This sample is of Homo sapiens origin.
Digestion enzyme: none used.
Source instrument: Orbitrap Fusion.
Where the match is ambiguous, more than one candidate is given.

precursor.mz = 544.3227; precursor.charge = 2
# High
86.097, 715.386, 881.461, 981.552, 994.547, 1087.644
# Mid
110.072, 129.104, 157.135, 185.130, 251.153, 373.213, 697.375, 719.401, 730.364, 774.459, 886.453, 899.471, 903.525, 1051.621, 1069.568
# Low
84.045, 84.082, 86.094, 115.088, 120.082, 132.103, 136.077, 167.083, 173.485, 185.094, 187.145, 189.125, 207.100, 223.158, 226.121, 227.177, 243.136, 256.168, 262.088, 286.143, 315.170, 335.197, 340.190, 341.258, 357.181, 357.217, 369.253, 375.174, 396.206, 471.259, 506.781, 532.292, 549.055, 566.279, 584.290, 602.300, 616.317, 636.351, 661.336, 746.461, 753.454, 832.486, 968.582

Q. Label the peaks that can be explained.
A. 84.08 K-NH3 immonium | 86.10 L/I immonium | 157.14 a2 | 185.13 b2 | 207.10 y2 | 256.17 b3 | 286.14 int. IGD | 335.20 y3 | 341.26 a4 | 357.18 int. AIGD | 369.25 b4 | 719.40 y7 | 753.45 b8 | 832.49 y8 | 903.53 y9 | 968.58 b10 | 1087.64 precursor

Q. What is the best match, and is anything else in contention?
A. AIAIGDLVKST - 0.99

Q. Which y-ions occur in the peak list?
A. y2, y3, y7, y8 and y9.

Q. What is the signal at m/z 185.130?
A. m/z 185.130 is b2: the first 2 residues (AI), charge 1+.

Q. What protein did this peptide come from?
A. T-complex protein 1 subunit beta (CCT2, P78371), residues 32 to 42.

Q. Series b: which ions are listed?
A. b2, b3, b4, b8 and b10.